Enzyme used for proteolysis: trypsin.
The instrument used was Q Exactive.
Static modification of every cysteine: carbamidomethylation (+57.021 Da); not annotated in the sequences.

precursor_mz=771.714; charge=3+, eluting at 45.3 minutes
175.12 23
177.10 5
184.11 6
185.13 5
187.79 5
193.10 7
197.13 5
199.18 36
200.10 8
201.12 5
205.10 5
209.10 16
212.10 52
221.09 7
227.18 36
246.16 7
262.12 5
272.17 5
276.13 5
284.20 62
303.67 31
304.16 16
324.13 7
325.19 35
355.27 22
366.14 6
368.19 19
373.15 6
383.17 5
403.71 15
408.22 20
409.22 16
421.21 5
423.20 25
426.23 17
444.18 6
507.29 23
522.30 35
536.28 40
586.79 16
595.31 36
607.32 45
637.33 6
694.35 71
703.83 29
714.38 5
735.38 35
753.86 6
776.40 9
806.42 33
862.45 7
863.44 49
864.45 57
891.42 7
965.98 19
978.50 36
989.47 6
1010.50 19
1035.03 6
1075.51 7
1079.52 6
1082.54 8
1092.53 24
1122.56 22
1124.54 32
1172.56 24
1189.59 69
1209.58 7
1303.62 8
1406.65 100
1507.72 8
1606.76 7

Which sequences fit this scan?
HADVLAQAGFNPNNGIGDLYAR
Posterior probability: 99%
Competing matches: none in contention

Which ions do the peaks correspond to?
* 175.12 = y1 +R
* 246.16 = y2 +A
* 409.22 = y3 +Y
* 522.30 = y4 +L
* 637.33 = y5 +D
* 694.35 = y6 +G
* 864.45 = y8 +GI
* 978.50 = y9 +N
* 1189.59 = y11 +PN
* 595.31 = y11++
* 1507.72 = y14 +GFN
* 209.10 = b2 +HA
* 324.13 = b3 +D
* 423.20 = b4 +V
* 212.10 = b4++
* 536.28 = b5 +L
* 607.32 = b6 +A
* 304.16 = b6++
* 735.38 = b7 +Q
* 368.19 = b7++
* 806.42 = b8 +A
* 403.71 = b8++
* 863.44 = b9 +G
* 1010.50 = b10 +F
* 1124.54 = b11 +N
* 1075.51 = y10-NH3
* 1172.56 = y11-NH3
* 586.79 = y11-NH3++
* 177.10 = internal-GF-CO
* 185.13 = internal-LA
* 200.10 = internal-AQ
* 205.10 = internal-GF
* 262.12 = internal-FN
* 276.13 = internal-AGF
* 284.20 = internal-VLA
* 383.17 = internal-PNNG

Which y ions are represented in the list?
y1, y2, y3, y4, y5, y6, y8, y9, y11 and y14.

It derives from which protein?
Isocitrate dehydrogenase [NADP] (JAO13_29670, A0A8I1APF4, Burkholderia cepacia), residues 283 to 304; it is shared, with other genes numbering 6.

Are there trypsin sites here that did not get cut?
Zero.

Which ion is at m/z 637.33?
The signal at m/z 637.33 corresponds to y5, namely the last 5 residues (DLYAR), charge 1+.